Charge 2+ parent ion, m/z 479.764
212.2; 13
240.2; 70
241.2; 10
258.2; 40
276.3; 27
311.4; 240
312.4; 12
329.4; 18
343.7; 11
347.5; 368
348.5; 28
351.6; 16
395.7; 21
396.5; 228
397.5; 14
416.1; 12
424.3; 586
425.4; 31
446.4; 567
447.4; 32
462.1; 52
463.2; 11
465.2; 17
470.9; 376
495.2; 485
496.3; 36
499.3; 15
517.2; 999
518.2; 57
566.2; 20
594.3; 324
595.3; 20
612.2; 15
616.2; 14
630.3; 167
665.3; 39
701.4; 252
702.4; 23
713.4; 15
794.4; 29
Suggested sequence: EQALAVAEK
Conf.: 99%
Modified residues: none; Formula: C41H71N11O15; Monoisotopic mass: 957.5131 Da; Matched intensity: 81%; Source protein: Succinate--CoA ligase [ADP-forming] subunit beta, mitochondrial (BEMITA_LOCUS5325, A0A9P0A829); Position in protein: 205-213; Organism: Bemisia tabaci
Annotated peaks:
| m/z | ion |
|---|---|
| 240.2 | b2-H2O |
| 276.3 | y2 |
| 311.4 | b3-H2O |
| 347.5 | y3 |
| 424.3 | b4-H2O |
| 446.4 | y4 |
| 447.4 | y4 iso1 |
| 470.9 | prec-H2O++ |
| 495.2 | b5-H2O |
| 517.2 | y5 |
| 518.2 | y5 iso1 |
| 630.3 | y6 |
| 665.3 | b7-H2O |
| 701.4 | y7 |
| 702.4 | y7 iso1 |
| 794.4 | b8-H2O |

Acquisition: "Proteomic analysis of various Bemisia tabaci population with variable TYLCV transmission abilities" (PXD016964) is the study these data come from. Sample species: Bemisia tabaci. Sample details: material: whole adult insects; medium: cotton seedlings. Proteolysis: trypsin. The instrument was LTQ Orbitrap Velos. Fragment m/z values are accurate only to about 0.5.